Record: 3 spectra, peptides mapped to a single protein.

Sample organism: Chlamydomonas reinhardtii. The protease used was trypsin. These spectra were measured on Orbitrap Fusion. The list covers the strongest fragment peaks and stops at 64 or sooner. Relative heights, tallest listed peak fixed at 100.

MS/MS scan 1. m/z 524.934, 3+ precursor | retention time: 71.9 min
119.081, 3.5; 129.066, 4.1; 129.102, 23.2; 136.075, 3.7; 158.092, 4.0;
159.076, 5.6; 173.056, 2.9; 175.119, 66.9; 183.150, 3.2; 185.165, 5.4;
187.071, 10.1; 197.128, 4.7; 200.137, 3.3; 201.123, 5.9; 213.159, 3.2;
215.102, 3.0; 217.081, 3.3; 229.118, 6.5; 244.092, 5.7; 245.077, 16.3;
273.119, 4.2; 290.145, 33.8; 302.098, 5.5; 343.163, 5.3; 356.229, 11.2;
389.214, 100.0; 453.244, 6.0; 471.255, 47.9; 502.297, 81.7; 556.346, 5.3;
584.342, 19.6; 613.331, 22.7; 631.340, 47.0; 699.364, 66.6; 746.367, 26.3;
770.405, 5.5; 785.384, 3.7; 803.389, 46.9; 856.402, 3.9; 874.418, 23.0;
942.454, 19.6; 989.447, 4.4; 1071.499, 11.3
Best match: KAGVDIDAGDELVDR (0.99)
Matched peaks:
119.081, 3.5 n/a; 129.066, 4.1 AG internal; 129.102, 23.2 n/a; 136.075, 3.7 n/a; 158.092, 4.0 y1-NH3;
159.076, 5.6 DA-CO internal; 173.056, 2.9 GD internal; 175.119, 66.9 y1; 183.150, 3.2 n/a; 185.165, 5.4 LV-CO internal;
187.071, 10.1 DA internal; 197.128, 4.7 n/a; 200.137, 3.3 b2; 201.123, 5.9 DI-CO internal; 213.159, 3.2 LV internal;
215.102, 3.0 VD internal; 217.081, 3.3 DE-CO internal; 229.118, 6.5 DI internal; 244.092, 5.7 DAG internal; 245.077, 16.3 DE internal;
273.119, 4.2 y2-NH3; 290.145, 33.8 y2; 302.098, 5.5 GDE internal; 343.163, 5.3 AGVD internal; 356.229, 11.2 b4;
389.214, 100.0 y3; 453.244, 6.0 b5-H2O; 471.255, 47.9 b5; 502.297, 81.7 y4; 556.346, 5.3 a6;
584.342, 19.6 b6; 613.331, 22.7 y5-H2O; 631.340, 47.0 y5; 699.364, 66.6 b7; 746.367, 26.3 y6;
770.405, 5.5 b8; 785.384, 3.7 y7-H2O; 803.389, 46.9 y7; 856.402, 3.9 n/a; 874.418, 23.0 y8;
942.454, 19.6 b10; 989.447, 4.4 y9; 1071.499, 11.3 b11

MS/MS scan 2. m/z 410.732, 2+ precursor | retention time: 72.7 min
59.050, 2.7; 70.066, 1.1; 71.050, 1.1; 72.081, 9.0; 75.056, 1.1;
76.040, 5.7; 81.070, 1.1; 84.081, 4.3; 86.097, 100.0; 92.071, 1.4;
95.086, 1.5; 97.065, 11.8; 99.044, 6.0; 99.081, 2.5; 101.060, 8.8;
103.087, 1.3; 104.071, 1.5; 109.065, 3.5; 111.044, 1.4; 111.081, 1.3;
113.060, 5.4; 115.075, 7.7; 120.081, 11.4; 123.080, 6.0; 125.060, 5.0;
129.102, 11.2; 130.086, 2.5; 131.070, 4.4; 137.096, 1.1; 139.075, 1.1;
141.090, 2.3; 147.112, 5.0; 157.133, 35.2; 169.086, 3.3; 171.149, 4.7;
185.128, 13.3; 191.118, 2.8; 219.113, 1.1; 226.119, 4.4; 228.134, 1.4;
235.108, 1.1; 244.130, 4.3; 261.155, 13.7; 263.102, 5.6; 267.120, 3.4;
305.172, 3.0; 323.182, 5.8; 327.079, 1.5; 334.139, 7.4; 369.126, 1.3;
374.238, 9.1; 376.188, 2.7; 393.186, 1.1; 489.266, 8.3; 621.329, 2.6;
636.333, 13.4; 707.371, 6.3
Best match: LAFDLNK (0.99)
Matched peaks:
59.050, 2.7 n/a; 70.066, 1.1 n/a; 71.050, 1.1 n/a; 72.081, 9.0 n/a; 75.056, 1.1 n/a;
76.040, 5.7 n/a; 81.070, 1.1 n/a; 84.081, 4.3 immonium K-NH3; 86.097, 100.0 immonium L/I; 92.071, 1.4 n/a;
95.086, 1.5 n/a; 97.065, 11.8 n/a; 99.044, 6.0 n/a; 99.081, 2.5 n/a; 101.060, 8.8 n/a;
103.087, 1.3 n/a; 104.071, 1.5 n/a; 109.065, 3.5 n/a; 111.044, 1.4 n/a; 111.081, 1.3 n/a;
113.060, 5.4 n/a; 115.075, 7.7 n/a; 120.081, 11.4 immonium F; 123.080, 6.0 n/a; 125.060, 5.0 n/a;
129.102, 11.2 y1-H2O; 130.086, 2.5 y1-NH3; 131.070, 4.4 n/a; 137.096, 1.1 n/a; 139.075, 1.1 n/a;
141.090, 2.3 n/a; 147.112, 5.0 y1; 157.133, 35.2 a2; 169.086, 3.3 n/a; 171.149, 4.7 n/a;
185.128, 13.3 b2; 191.118, 2.8 AF-CO internal; 219.113, 1.1 AF internal; 226.119, 4.4 n/a; 228.134, 1.4 LN internal;
235.108, 1.1 FD-CO internal; 244.130, 4.3 y2-NH3; 261.155, 13.7 y2; 263.102, 5.6 FD internal; 267.120, 3.4 n/a;
305.172, 3.0 n/a; 323.182, 5.8 n/a; 327.079, 1.5 n/a; 334.139, 7.4 AFD internal; 369.126, 1.3 n/a;
374.238, 9.1 y3; 376.188, 2.7 FDL internal; 393.186, 1.1 n/a; 489.266, 8.3 y4; 621.329, 2.6 n/a;
636.333, 13.4 y5; 707.371, 6.3 y6

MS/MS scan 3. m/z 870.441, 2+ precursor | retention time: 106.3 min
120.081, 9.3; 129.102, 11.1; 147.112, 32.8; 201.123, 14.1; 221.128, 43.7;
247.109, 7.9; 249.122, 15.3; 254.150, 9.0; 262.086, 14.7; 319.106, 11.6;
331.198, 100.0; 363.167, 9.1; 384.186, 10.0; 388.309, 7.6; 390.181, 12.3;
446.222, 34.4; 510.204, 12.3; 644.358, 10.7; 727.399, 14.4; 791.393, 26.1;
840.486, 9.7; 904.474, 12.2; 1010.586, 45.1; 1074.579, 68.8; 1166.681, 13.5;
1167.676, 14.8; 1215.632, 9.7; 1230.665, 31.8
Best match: TFNM(ox)GVGLIM(ox)VVDPSK (0.99)
Matched peaks:
120.081, 9.3 immonium F; 129.102, 11.1 y1-H2O; 147.112, 32.8 y1; 201.123, 14.1 n/a; 221.128, 43.7 a2;
247.109, 7.9 M(ox)V internal; 249.122, 15.3 b2; 254.150, 9.0 n/a; 262.086, 14.7 NM(ox) internal; 319.106, 11.6 NM(ox)G internal;
331.198, 100.0 y3; 363.167, 9.1 b3; 384.186, 10.0 n/a; 388.309, 7.6 n/a; 390.181, 12.3 n/a;
446.222, 34.4 y4; 510.204, 12.3 b4; 644.358, 10.7 y6; 727.399, 14.4 y7-CH4SO; 791.393, 26.1 y7;
840.486, 9.7 n/a; 904.474, 12.2 y8; 1010.586, 45.1 y10-CH4SO; 1074.579, 68.8 y10; 1166.681, 13.5 n/a;
1167.676, 14.8 n/a; 1215.632, 9.7 n/a; 1230.665, 31.8 y12

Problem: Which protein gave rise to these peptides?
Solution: Phosphoribosylformylglycinamidine cyclo-ligase (CHLRE_07g318750v5, A8I6R4).

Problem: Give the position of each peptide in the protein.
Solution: KAGVDIDAGDELVDR (55-69), LAFDLNK (106-112), TFNMGVGLIMVVDPSK (332-347).

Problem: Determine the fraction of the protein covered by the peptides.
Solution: 10%, that is 38 of 373 residues.